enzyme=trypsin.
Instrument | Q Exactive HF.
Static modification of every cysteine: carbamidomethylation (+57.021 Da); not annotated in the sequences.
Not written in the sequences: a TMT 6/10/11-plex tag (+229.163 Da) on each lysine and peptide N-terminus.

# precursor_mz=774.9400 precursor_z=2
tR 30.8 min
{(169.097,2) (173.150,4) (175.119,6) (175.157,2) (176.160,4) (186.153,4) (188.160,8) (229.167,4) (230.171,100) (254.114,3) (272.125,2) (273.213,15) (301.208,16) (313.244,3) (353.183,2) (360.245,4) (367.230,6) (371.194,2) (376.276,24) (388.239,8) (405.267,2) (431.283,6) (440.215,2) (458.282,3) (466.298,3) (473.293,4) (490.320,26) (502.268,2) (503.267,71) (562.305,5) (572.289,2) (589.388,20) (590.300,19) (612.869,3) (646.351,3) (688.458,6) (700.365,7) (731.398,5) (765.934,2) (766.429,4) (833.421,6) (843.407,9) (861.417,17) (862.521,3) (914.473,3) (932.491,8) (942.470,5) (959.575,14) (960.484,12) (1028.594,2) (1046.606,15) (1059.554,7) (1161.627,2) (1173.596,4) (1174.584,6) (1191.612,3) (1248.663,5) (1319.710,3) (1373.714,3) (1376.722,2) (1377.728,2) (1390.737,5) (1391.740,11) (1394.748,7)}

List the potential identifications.
ASDSPSSVVNK
Match probability: 0.99

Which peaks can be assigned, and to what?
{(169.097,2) [n/a] (173.150,4) [n/a] (175.119,6) [n/a] (175.157,2) [n/a] (176.160,4) [n/a] (186.153,4) [n/a] (188.160,8) [n/a] (229.167,4) [n/a] (230.171,100) [tag ion] (254.114,3) [int SPS-H2O] (272.125,2) [int SPS] (273.213,15) [a1] (301.208,16) [b1] (313.244,3) [n/a] (353.183,2) [n/a] (360.245,4) [a2] (367.230,6) [n/a] (371.194,2) [int PSSV] (376.276,24) [y1] (388.239,8) [b2] (405.267,2) [n/a] (431.283,6) [n/a] (440.215,2) [n/a] (458.282,3) [n/a] (466.298,3) [n/a] (473.293,4) [y2-NH3] (490.320,26) [y2] (502.268,2) [n/a] (503.267,71) [b3] (562.305,5) [a4] (572.289,2) [b4-H2O] (589.388,20) [y3] (590.300,19) [b4] (612.869,3) [n/a] (646.351,3) [n/a] (688.458,6) [y4] (700.365,7) [n/a] (731.398,5) [n/a] (765.934,2) [prec-H2O++] (766.429,4) [prec-NH3++] (833.421,6) [a7] (843.407,9) [b7-H2O] (861.417,17) [b7] (862.521,3) [y6] (914.473,3) [n/a] (932.491,8) [a8] (942.470,5) [b8-H2O] (959.575,14) [y7] (960.484,12) [b8] (1028.594,2) [y8-H2O] (1046.606,15) [y8] (1059.554,7) [b9] (1161.627,2) [y9] (1173.596,4) [b10] (1174.584,6) [n/a] (1191.612,3) [n/a] (1248.663,5) [y10] (1319.710,3) [n/a] (1373.714,3) [n/a] (1376.722,2) [n/a] (1377.728,2) [n/a] (1390.737,5) [n/a] (1391.740,11) [n/a] (1394.748,7) [n/a]}

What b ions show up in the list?
b1, b2, b3, b4, b7, b8, b9 and b10.